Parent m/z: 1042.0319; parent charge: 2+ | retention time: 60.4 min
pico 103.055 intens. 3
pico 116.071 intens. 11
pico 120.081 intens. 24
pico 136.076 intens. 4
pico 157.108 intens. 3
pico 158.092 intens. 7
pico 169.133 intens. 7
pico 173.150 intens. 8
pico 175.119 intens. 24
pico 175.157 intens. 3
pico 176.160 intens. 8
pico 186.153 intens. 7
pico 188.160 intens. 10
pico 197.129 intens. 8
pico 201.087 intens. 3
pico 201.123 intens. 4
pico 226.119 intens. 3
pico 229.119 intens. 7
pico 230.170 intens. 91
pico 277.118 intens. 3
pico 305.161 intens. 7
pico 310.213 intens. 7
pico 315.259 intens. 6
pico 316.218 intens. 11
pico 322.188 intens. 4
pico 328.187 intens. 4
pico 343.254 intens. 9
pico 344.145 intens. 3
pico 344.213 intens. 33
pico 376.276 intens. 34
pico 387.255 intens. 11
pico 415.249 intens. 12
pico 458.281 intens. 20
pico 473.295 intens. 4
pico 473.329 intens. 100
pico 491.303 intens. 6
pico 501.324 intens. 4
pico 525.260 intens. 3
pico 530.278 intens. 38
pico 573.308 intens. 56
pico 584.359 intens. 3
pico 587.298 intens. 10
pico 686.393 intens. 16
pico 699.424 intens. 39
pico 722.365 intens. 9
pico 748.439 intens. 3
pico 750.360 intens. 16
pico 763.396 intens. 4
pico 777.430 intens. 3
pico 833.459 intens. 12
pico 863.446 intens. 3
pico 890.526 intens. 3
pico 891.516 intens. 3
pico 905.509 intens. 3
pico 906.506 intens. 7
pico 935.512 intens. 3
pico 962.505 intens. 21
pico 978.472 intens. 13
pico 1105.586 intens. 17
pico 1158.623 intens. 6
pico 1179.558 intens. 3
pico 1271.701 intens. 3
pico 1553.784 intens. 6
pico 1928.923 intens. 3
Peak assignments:
mz,ion
175.119,y1 +R
322.188,y2 +F
905.509,y7
1105.586,y9 +AE
1553.784,y13
344.213,b1 +(tmt)-N
415.249,b2 +A
530.278,b3 +D
587.298,b4 +G
750.360,b5 +Y
863.446,b6 +I
978.472,b7 +D
157.108,y1-H2O
158.092,y1-NH3
305.161,y2-NH3
316.218,a1
387.255,a2
722.365,a5
328.187,int(E(me)LA)
344.145,int(AEE(me))
120.081,imm(F)
136.076,imm(Y)
230.170,cleaved tag
Candidate peptides: {"(tmt)-NADGYIDAEE(me)LAE(me)IFR": "50%", "(tmt)-NADGYIDAE(me)E(me)LAEIFR": "30%"}
Taxon: Mus musculus | Observed mass: 2082.049 Da

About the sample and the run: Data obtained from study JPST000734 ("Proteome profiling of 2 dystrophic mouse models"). Sample origin: Mus musculus. Experimental condition: strain: C57BL/6 background; material: tibialis anterior muscle; health: mixed: healthy and Duchenne muscular dystrophy models; multiplexed genotypes: wild type, mdx, mdx52 (3 mice each); fraction: IEF fraction 13. Peptides were produced with trypsin as the protease. Recorded with HCD fragmentation (instrument: Q Exactive).